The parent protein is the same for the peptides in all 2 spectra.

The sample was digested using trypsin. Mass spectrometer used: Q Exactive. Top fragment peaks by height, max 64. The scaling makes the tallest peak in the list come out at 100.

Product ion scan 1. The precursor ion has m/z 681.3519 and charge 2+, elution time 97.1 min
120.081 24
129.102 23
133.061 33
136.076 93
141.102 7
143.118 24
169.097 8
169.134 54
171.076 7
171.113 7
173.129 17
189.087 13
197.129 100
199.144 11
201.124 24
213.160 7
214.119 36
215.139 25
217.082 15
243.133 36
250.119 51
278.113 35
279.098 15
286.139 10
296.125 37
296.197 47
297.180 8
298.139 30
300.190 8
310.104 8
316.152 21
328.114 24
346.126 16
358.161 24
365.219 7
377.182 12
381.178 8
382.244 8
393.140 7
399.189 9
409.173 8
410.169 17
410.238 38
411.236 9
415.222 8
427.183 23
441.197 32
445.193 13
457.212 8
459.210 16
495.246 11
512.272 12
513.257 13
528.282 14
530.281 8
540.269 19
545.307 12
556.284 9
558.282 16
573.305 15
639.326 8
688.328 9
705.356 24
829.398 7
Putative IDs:
  LEDTVVPVVNYN (confident)
Peaks accounted for: 133.061 [y1+]; 136.076 [immonium Y]; 215.139 [a2+]; 243.133 [b2+]; 278.113 [y2-H2O+]; 279.098 [y2-NH3+]; 296.125 [y2+]; 296.197 [internal VVP]; 298.139 [internal DTV-H2O]; 300.190 [internal TVV]; 316.152 [internal DTV]; 328.114 [internal EDT-H2O]; 346.126 [internal EDT]; 358.161 [b3+]; 377.182 [internal VNY]; 393.140 [y3-NH3+]; 410.169 [y3+]; 410.238 [internal PVVN]; 415.222 [internal DTVV]; 441.197 [b4-H2O+]; 445.193 [internal EDTV]; 459.210 [b4+]; 530.281 [a5+]; 540.269 [b5-H2O+]; 558.282 [b5+]; 573.305 [internal PVVNY]; 688.328 [y6-NH3+]; 705.356 [y6+]

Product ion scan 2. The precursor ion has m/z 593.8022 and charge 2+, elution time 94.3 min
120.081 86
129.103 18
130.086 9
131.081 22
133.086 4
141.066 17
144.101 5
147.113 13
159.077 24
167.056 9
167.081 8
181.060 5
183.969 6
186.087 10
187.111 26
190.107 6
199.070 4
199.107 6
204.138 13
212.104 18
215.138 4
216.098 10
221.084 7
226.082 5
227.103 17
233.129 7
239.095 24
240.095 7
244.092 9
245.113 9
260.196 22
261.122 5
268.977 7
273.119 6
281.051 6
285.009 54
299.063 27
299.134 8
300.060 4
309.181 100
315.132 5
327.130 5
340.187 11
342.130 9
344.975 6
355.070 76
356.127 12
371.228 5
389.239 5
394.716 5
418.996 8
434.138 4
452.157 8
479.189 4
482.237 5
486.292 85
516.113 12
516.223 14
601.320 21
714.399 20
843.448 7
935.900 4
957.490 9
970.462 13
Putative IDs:
  ASANEIDPELK (confident)
Peaks accounted for: 129.103 [y1-H2O+]; 130.086 [y1-NH3+]; 131.081 [a2+]; 141.066 [b2-H2O+]; 147.113 [y1+]; 159.077 [b2+]; 212.104 [b3-H2O+]; 260.196 [y2+]; 273.119 [internal SAN]; 315.132 [internal ANE]; 327.130 [b4-NH3+]; 340.187 [internal PEL]; 342.130 [internal DPE]; 371.228 [y3-H2O+]; 389.239 [y3+]; 486.292 [y4+]; 601.320 [y5+]; 714.399 [y6+]; 843.448 [y7+]; 957.490 [y8+]

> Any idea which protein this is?
Dipeptidyl-peptidase 5 (AFUA_2G09030, P0C959, Aspergillus fumigatus).

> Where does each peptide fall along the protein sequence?
ASANEIDPELK (425-435), LEDTVVPVVNYN (710-721).

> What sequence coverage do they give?
Residues covered: 23; residues in the protein: 721; coverage: 3%.